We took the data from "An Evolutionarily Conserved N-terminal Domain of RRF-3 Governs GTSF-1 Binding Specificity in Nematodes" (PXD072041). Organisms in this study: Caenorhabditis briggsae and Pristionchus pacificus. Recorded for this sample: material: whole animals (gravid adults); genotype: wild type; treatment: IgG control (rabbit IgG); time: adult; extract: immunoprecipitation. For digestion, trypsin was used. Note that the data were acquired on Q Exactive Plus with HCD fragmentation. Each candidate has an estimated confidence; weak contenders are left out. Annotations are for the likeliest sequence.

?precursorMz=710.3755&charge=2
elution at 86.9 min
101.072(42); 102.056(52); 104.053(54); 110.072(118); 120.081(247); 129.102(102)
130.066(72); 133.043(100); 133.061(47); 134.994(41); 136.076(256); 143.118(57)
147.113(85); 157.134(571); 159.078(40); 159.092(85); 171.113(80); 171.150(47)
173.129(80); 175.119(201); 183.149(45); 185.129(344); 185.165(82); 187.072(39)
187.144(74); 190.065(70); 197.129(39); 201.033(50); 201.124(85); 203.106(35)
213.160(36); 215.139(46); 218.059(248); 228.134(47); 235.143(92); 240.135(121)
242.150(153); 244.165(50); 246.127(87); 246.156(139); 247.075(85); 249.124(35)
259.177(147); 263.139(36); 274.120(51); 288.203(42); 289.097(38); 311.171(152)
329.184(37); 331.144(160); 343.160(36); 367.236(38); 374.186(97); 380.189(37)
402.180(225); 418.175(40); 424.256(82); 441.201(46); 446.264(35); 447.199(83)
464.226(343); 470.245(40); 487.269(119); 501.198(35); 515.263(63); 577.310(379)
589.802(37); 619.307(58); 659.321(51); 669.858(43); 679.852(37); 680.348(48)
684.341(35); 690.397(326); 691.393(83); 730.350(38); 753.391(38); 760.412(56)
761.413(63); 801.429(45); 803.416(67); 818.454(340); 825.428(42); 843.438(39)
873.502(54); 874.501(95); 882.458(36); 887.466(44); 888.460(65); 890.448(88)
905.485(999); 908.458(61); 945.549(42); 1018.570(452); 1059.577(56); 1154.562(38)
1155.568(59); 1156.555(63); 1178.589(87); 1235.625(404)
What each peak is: 905.485: y7+, 157.134: a2+, 1018.570: y8+, 1235.625: y10+, 577.310: y4+, 185.129: b2+, 464.226: y3+, 818.454: y6+, 690.397: y5+, 218.059: internal GC(cam), 402.180: b4+, 175.119: y1+, 331.144: internal LGC(cam), 242.150: b3+, 311.171: internal LSQ-H2O, 246.156: y2+, 487.269: a5+, 133.043: immonium C(cam), 374.186: a4+, 246.127: internal C(cam)L-CO, 1178.589: y9+, 159.092: immonium W, 201.124: internal LS, 447.199: y3-NH3+, 173.129: internal LS-CO, 171.113: internal LG, 190.065: internal GC(cam)-CO, 888.460: y7-NH3+, 515.263: b5+, 143.118: internal LG-CO, 274.120: internal C(cam)L, 801.429: y6-NH3+, 887.466: y7-H2O+, 101.072: immonium Q, 825.428: b8-H2O+, 418.175: internal GC(cam)LS, 843.438: b8+, 730.350: b7+, 329.184: internal LSQ, 589.802: y9++
Best hit: ALGC(cam)LSQLIW(diox)AR - 0.90
Precursor error: +1.7 ppm | Intensity explained: 65% | Cleavages seen: 10 of 11 | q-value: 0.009 | Precursor neutral mass: 1418.736 Da